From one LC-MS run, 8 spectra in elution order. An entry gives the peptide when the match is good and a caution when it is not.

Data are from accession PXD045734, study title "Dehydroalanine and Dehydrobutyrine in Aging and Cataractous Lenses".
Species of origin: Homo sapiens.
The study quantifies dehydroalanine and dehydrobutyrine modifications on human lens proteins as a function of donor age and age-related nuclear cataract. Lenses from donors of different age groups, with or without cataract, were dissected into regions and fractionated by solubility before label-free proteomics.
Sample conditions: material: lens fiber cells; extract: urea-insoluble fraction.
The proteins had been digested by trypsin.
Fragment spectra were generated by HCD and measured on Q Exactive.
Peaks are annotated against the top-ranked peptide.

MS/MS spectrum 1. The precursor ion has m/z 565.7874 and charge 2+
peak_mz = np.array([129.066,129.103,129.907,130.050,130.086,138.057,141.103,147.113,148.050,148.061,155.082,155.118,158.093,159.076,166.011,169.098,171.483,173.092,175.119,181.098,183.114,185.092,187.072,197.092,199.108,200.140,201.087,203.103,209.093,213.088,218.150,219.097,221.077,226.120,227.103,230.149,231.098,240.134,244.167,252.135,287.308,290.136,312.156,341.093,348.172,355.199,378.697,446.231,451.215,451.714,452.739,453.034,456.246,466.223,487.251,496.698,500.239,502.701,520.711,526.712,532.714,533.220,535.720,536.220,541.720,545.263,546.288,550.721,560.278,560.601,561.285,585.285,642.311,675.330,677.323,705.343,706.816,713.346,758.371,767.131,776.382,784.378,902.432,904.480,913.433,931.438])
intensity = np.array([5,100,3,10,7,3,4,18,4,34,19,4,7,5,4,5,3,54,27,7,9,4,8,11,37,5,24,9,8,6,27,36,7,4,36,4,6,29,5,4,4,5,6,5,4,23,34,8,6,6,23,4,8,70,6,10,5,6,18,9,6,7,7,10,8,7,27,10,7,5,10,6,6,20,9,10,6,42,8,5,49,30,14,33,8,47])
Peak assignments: y1 +K at 147.113 | y2 +A at 218.150 | y6 at 546.288 | y7 +E at 675.330 | y8 +T at 776.382 | y9 +K at 904.480 | y9^2 at 452.739 | b2 +PE at 227.103 | b3 +K at 355.199 | b4 +T at 456.246 | b5 +E at 585.285 | b6 +G at 642.311 | b7 +A at 713.346 | b8 +A at 784.378 | b9 +E at 913.433 | y1-H2O at 129.103 | y1-NH3 at 130.086 | y2-H2O at 200.140 | y8-H2O at 758.371 | b2-H2O at 209.093 | b7-H2O^2 at 348.172 | a2 at 199.108
Peptide call: PEKTEGAAEAK
Confidence: 99%
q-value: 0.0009 | Species: Homo sapiens | Measured neutral mass: 1129.560 Da

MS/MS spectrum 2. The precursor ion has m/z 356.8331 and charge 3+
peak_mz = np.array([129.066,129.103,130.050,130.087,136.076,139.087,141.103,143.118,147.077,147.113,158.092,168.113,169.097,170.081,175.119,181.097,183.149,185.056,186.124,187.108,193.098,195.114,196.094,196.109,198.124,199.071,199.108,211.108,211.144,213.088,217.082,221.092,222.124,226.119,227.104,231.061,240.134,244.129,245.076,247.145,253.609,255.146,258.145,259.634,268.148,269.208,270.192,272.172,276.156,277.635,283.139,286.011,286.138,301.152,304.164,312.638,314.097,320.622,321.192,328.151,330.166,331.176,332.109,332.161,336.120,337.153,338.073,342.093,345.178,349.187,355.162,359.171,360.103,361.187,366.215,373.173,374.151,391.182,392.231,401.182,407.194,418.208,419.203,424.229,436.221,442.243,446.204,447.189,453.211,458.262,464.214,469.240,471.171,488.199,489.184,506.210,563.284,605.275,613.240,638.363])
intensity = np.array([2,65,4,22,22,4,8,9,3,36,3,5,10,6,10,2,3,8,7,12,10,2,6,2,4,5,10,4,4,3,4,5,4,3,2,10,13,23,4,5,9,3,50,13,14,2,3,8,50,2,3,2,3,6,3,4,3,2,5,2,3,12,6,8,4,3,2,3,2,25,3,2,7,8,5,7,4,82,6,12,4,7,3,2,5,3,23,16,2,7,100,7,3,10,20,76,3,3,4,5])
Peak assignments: y1 +K at 147.113 | y2 +E at 276.156 | y3 +D at 391.182 | y3^2 at 196.094 | y4 +N(deam) at 506.210 | y4^2 at 253.609 | y5 +V at 605.275 | b2 +KG at 186.124 | b3 +Y at 349.187 | b4 +N(deam) at 464.214 | b5 +V at 563.284 | y1-H2O at 129.103 | y1-NH3 at 130.087 | y2-H2O at 258.145 | y3-H2O at 373.173 | y4-H2O at 488.199 | y4-NH3 at 489.184 | b2-H2O at 168.113 | b2-NH3 at 169.097 | b3-H2O at 331.176 | b3-NH3 at 332.161 | b4-H2O at 446.204 | b4-NH3 at 447.189 | a3 at 321.192 | a4 at 436.221 | GY-CO internal at 193.098 | DE-CO internal at 217.082 | GY internal at 221.092 | N(deam)D internal at 231.061 | DE internal at 245.076 | GYN(deam) internal at 336.120 | N(deam)DE-H2O internal at 342.093 | N(deam)DE internal at 360.103 | immonium Y at 136.076
Peptide call: KGYN(deam)VN(deam)DEK
Confidence: 99%
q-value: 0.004 | Species: Homo sapiens | Measured neutral mass: 1067.477 Da

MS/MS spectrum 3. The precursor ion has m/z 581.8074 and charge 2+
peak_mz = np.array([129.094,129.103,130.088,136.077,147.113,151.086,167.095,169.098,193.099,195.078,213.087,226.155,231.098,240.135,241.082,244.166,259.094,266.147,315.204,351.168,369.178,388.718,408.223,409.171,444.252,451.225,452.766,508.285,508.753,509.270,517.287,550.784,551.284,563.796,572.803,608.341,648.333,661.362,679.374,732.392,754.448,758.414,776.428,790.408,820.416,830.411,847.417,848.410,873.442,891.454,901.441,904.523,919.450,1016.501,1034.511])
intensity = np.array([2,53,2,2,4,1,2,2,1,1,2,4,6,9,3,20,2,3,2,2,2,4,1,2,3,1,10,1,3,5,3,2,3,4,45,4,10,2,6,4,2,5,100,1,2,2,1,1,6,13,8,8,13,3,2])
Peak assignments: -
Peptide call: unknown
Measured neutral mass: 1161.600 Da

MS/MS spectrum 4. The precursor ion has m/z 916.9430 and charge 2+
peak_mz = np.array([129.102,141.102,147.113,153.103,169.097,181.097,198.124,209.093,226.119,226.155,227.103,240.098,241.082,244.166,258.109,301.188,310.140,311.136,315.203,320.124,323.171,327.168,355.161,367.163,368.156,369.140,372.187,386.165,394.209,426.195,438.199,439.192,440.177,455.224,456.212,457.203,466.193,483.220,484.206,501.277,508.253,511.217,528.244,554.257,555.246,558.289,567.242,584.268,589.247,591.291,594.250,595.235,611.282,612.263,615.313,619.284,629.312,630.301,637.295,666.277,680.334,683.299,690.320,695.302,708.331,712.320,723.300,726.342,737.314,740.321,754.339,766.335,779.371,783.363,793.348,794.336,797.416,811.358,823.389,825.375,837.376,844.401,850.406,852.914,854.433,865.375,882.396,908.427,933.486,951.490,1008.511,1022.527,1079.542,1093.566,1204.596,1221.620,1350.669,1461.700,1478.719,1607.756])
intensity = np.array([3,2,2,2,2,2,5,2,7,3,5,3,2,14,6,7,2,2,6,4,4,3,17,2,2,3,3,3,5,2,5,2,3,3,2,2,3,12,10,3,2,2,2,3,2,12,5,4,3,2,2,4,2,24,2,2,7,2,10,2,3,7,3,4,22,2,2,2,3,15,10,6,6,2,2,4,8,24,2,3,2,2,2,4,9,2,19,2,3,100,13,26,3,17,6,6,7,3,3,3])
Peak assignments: y1 +K at 147.113 | y2 +P at 244.166 | y3 +A at 315.203 | y6 +GGE at 558.289 | y9 +PAA at 797.416 | y10 +G at 854.433 | y11 +P at 951.490 | y12 +A at 1022.527 | y13 +A at 1093.566 | y14 +Q at 1221.620 | y15 +E at 1350.669 | y16 +Q at 1478.719 | y17 +E at 1607.756 | y18^2 +P at 852.914 | b2 +(cam)-AP at 226.119 | b3 +E at 355.161 | b4 +Q at 483.220 | b5 +E at 612.263 | b6 +Q at 740.321 | b7 +A at 811.358 | b8 +A at 882.396 | y1-H2O at 129.102 | y2-H2O at 226.155 | y11-H2O at 933.486 | y14-NH3 at 1204.596 | y16-NH3 at 1461.700 | y18-NH3^2 at 844.401 | b4-NH3 at 466.193 | b5-H2O at 594.250 | b5-NH3 at 595.235 | b6-NH3 at 723.300 | b7-H2O at 793.348 | b7-NH3 at 794.336 | b8-NH3 at 865.375 | a2 at 198.124 | a3 at 327.168 | a4 at 455.224 | a5 at 584.268 | a7 at 783.363 | precursor-NH3^2 at 908.427 | AP-CO internal at 141.102 | AP internal at 169.097 | PE-H2O internal at 209.093 | PE internal at 227.103 | EQ-H2O internal at 240.098 | EQ internal at 258.109 | APGP internal at 323.171 | QEQ-H2O internal at 368.156 | QEQ internal at 386.165 | PGPAA internal at 394.209 | QEQA internal at 457.203 | PEQE internal at 484.206 | PEQEQA internal at 683.299
Peptide call: (cam)-APEQEQAAPGPAAGGEAPK
Confidence: 80%
Not ruled out: anything else (confidence 20%)
Measured neutral mass: 1831.871 Da

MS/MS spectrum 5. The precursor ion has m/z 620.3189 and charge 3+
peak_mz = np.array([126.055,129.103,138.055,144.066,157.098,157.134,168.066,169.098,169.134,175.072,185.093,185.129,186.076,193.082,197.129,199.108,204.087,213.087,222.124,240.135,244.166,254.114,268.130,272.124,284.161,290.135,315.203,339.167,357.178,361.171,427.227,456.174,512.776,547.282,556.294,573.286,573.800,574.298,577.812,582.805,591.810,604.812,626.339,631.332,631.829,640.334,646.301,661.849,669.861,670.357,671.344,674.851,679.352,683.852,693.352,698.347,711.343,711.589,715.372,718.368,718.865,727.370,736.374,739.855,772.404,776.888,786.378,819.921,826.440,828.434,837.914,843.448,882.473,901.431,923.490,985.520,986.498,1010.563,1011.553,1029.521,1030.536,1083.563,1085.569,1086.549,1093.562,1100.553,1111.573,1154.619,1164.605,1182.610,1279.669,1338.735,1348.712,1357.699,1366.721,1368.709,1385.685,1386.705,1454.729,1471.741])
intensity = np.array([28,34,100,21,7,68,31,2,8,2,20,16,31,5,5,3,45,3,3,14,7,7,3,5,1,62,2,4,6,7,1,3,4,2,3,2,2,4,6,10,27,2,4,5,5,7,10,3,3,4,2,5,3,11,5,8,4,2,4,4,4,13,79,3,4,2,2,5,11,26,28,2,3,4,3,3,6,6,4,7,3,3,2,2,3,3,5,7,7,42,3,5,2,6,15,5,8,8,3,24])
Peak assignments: y2 +SS at 193.082 | y3 +P at 290.135 | y4 +A at 361.171 | y12^2 at 739.855 | y14^2 +PV at 837.914 | b2 +AI at 185.129 | b8 at 882.473 | b9 +K at 1010.563 | y2-H2O at 175.072 | y3-H2O at 272.124 | a2 at 157.134
Peptide call: AIPVSREEKPTS(hexnac)APSS
Confidence: 30%
Not ruled out: AIPVSREEKPT(hexnac)SAPSS (confidence 10%); anything else (confidence 60%)
The doubt is over which residue is modified.
Measured neutral mass: 1857.935 Da

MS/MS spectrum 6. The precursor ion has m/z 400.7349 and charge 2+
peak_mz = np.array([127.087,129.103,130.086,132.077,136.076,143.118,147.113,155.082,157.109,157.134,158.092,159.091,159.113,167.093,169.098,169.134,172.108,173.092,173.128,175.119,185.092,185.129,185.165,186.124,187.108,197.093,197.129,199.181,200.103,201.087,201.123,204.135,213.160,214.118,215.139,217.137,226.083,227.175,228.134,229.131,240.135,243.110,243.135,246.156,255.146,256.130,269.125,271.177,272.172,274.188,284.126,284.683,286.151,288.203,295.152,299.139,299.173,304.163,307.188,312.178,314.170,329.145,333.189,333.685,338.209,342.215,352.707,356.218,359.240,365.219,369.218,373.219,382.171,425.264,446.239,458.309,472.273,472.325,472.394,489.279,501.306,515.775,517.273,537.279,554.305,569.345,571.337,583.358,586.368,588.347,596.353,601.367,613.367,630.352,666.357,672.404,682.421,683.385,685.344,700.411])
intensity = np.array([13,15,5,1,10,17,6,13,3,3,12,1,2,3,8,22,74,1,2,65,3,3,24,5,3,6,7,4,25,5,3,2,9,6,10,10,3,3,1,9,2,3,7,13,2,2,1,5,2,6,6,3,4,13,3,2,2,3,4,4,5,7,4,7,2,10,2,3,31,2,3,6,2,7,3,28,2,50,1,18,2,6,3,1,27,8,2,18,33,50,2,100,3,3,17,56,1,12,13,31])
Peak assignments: y1 +R at 175.119 | y2 +A at 246.156 | y3 +L at 359.240 | y4 +I at 472.325 | y5 +E at 601.367 | y6 +A at 672.404 | b2 +(cam)-AA at 200.103 | b3 +E at 329.145 | y1-H2O at 157.109 | y1-NH3 at 158.092 | y2-NH3 at 229.131 | y3-NH3 at 342.215 | y5-H2O at 583.358 | a2 at 172.108 | LA-CO internal at 157.134 | AE-CO internal at 173.092 | LA internal at 185.129 | IL-CO internal at 199.181 | AE internal at 201.087 | EI-CO internal at 215.139 | IL internal at 227.175 | EI internal at 243.135 | AEI internal at 314.170 | EIL-H2O internal at 338.209 | EIL internal at 356.218
Peptide call: (cam)-AAEILAR
Confidence: 65%
Not ruled out: AQEILAR (confidence 10%); anything else (confidence 25%)
More than one sequence is compatible with the scan.
Measured neutral mass: 799.455 Da

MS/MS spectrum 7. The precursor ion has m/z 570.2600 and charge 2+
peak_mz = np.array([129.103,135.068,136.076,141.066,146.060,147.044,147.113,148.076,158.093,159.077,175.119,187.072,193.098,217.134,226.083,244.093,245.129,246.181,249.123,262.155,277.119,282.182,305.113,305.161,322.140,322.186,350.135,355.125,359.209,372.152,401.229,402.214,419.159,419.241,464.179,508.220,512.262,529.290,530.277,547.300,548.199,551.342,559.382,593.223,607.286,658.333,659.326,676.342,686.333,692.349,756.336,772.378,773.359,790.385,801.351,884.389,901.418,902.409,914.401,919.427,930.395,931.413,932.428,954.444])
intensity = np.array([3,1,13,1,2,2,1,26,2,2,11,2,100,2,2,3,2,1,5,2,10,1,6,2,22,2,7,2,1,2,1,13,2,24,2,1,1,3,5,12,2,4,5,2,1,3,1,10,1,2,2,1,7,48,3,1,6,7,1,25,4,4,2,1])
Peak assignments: y1 +R at 175.119 | y2 +F at 322.186 | y3 +P at 419.241 | y4 +Q at 547.300 | y5 +E at 676.342 | y6 +N at 790.385 | y7 +E at 919.427 | b2 +(cam)-YE at 350.135 | b3 +N at 464.179 | b4 +E at 593.223 | y1-NH3 at 158.093 | y2-NH3 at 305.161 | y3-H2O at 401.229 | y3-NH3 at 402.214 | y4-H2O at 529.290 | y4-NH3 at 530.277 | y5-H2O at 658.333 | y6-H2O at 772.378 | y6-NH3 at 773.359 | y7-H2O at 901.418 | y7-NH3 at 902.409 | a1 at 193.098 | a2 at 322.140 | PF-CO internal at 217.134 | EN-H2O internal at 226.083 | EN internal at 244.093 | PF internal at 245.129 | NEQ internal at 372.152 | immonium Y at 136.076
Peptide call: (cam)-YENEQPFR
Confidence: 85%
Not ruled out: anything else (confidence 15%)
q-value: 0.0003 | Species: Homo sapiens | Measured neutral mass: 1138.505 Da

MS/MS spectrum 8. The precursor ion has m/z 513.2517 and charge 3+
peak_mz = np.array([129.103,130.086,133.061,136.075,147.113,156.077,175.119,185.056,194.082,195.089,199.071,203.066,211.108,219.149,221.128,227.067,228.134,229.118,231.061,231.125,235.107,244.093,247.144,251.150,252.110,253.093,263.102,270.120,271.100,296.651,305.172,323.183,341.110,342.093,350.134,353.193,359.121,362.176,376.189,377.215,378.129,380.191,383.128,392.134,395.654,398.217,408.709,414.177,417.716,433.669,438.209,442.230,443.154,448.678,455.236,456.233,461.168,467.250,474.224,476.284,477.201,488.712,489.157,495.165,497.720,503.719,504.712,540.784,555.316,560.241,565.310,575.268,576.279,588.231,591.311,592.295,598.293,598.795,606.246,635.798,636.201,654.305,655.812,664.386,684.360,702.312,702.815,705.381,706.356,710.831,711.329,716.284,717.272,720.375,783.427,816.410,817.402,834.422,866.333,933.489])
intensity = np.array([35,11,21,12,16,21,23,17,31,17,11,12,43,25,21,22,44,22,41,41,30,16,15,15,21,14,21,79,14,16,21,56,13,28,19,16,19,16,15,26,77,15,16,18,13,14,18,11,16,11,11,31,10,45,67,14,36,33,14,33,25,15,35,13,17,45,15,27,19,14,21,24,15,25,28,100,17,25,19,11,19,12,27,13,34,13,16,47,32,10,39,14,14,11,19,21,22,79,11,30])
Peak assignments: y1 +N at 133.061 | y2 +H at 270.120 | y3 +K at 398.217 | y4 +G at 455.236 | y5 +H at 592.295 | y5^2 at 296.651 | y6 +I at 705.381 | y6^2 at 353.193 | y7 +E at 834.422 | y7^2 at 417.716 | y8 +V at 933.489 | y8^2 at 467.250 | y9^2 +F at 540.784 | y10^2 +D at 598.293 | y11^2 +D at 655.812 | b2 +VQ at 228.134 | y2-H2O at 252.110 | y2-NH3 at 253.093 | y4-NH3 at 438.209 | y5-NH3 at 575.268 | y7-H2O at 816.410 | y7-NH3 at 817.402 | y7-H2O^2 at 408.709 | y12-H2O^2 at 710.831 | y12-NH3^2 at 711.329 | b2-NH3 at 211.108 | b5-NH3 at 588.231 | HGK internal at 323.183 | QDD internal at 359.121 | FVE internal at 376.189 | DDF internal at 378.129 | EIH internal at 380.191 | DDFV internal at 477.201 | y10^2 M+1 at 598.795
Peptide call: VQDDFVEIHGKHN
Confidence: 99%
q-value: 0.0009 | Species: Homo sapiens | Measured neutral mass: 1536.733 Da